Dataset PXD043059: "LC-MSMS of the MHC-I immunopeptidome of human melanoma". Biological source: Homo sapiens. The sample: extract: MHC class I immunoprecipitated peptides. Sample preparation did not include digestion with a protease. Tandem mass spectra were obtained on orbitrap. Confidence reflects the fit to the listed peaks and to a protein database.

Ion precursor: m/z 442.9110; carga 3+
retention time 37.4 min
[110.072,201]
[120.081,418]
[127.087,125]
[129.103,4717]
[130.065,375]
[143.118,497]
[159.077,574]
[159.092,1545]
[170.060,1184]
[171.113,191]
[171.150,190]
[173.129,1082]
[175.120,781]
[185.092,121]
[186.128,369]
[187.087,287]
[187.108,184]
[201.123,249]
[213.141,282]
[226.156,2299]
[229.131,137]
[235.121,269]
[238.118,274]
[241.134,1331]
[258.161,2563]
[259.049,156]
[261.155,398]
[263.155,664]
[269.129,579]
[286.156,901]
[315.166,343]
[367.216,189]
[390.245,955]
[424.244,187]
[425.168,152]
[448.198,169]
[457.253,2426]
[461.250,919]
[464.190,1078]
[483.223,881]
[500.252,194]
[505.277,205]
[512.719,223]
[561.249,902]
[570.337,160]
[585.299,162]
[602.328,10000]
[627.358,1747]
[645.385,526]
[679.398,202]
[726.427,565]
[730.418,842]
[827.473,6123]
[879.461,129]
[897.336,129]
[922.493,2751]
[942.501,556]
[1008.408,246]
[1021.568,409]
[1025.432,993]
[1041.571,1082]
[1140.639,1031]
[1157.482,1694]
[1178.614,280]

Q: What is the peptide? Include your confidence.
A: WVVDPKPDSKR (0.99)

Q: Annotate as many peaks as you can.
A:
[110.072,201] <unassigned>
[120.081,418] <unassigned>
[127.087,125] <unassigned>
[129.103,4717] <unassigned>
[130.065,375] <unassigned>
[143.118,497] <unassigned>
[159.077,574] <unassigned>
[159.092,1545] <W immonium>
[170.060,1184] <unassigned>
[171.113,191] <unassigned>
[171.150,190] <unassigned>
[173.129,1082] <unassigned>
[175.120,781] <y1+>
[185.092,121] <unassigned>
[186.128,369] <unassigned>
[187.087,287] <unassigned>
[187.108,184] <unassigned>
[201.123,249] <unassigned>
[213.141,282] <unassigned>
[226.156,2299] <int PK>
[229.131,137] <unassigned>
[235.121,269] <unassigned>
[238.118,274] <unassigned>
[241.134,1331] <unassigned>
[258.161,2563] <a2+>
[259.049,156] <unassigned>
[261.155,398] <unassigned>
[263.155,664] <unassigned>
[269.129,579] <unassigned>
[286.156,901] <b2+>
[315.166,343] <unassigned>
[367.216,189] <b3-H2O+>
[390.245,955] <y3+>
[424.244,187] <unassigned>
[425.168,152] <unassigned>
[448.198,169] <unassigned>
[457.253,2426] <unassigned>
[461.250,919] <unassigned>
[464.190,1078] <unassigned>
[483.223,881] <unassigned>
[500.252,194] <b4+>
[505.277,205] <y4+>
[512.719,223] <unassigned>
[561.249,902] <unassigned>
[570.337,160] <unassigned>
[585.299,162] <y5-NH3+>
[602.328,10000] <y5+>
[627.358,1747] <unassigned>
[645.385,526] <unassigned>
[679.398,202] <unassigned>
[726.427,565] <unassigned>
[730.418,842] <y6+>
[827.473,6123] <y7+>
[879.461,129] <unassigned>
[897.336,129] <unassigned>
[922.493,2751] <unassigned>
[942.501,556] <y8+>
[1008.408,246] <unassigned>
[1021.568,409] <unassigned>
[1025.432,993] <unassigned>
[1041.571,1082] <y9+>
[1140.639,1031] <y10+>
[1157.482,1694] <unassigned>
[1178.614,280] <unassigned>